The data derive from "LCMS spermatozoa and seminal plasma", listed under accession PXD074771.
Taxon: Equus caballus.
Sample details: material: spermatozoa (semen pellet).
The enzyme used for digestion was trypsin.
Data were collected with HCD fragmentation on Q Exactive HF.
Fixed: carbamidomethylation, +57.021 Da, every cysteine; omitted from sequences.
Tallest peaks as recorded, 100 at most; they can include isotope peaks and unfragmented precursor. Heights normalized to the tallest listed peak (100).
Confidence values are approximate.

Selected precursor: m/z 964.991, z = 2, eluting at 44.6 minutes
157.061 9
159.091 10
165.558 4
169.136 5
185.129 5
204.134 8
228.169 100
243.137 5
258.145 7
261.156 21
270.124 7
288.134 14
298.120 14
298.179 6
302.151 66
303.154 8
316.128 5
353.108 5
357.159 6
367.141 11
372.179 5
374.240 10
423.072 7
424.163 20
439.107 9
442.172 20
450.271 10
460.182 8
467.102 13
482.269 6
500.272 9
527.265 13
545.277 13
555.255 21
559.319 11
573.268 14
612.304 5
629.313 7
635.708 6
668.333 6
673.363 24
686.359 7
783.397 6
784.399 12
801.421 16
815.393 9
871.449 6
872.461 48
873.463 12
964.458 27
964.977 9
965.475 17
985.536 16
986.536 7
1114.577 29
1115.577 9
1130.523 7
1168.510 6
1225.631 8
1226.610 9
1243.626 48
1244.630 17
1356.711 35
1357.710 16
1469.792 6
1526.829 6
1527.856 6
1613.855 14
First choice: EWSGLLEELAQNGQINK, 99%
Modified residues: none
Molecular formula: C84H133N23O29
Calculated monoisotopic mass: 1927.9640 Da
Intensity explained: 52%
Bonds covered: 13 of 16
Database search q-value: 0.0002
Source protein: ATP-dependent 6-phosphofructokinase (PFKP, A0A5F5PZA2)
Position in protein: 201-217
Taxon: Equus caballus
Precursor neutral mass: 1927.967 Da
Fragment assignments:
ion	m/z
y2	261.156
y3	374.240
y5	559.319
y6	673.363
y7	801.421
y8	872.461
y9	985.536
y10	1114.577
y11	1243.626
y12	1356.711
y13	1469.792
y14	1526.829
y15	1613.855
b2	316.128
b4	460.182
b5	573.268
b7	815.393
y7-NH3	784.399
y11-NH3	1226.610
b2-H2O	298.120
b4-H2O	442.172
b5-H2O	555.255
b6-H2O	668.333
a2	288.134
internal-LA	185.129
internal-SGL	258.145
internal-LEE	372.179
immonium W	159.091
y8 isotope	873.463
y9 isotope	986.536
y10 isotope	1115.577
y11 isotope	1244.630
y12 isotope	1357.710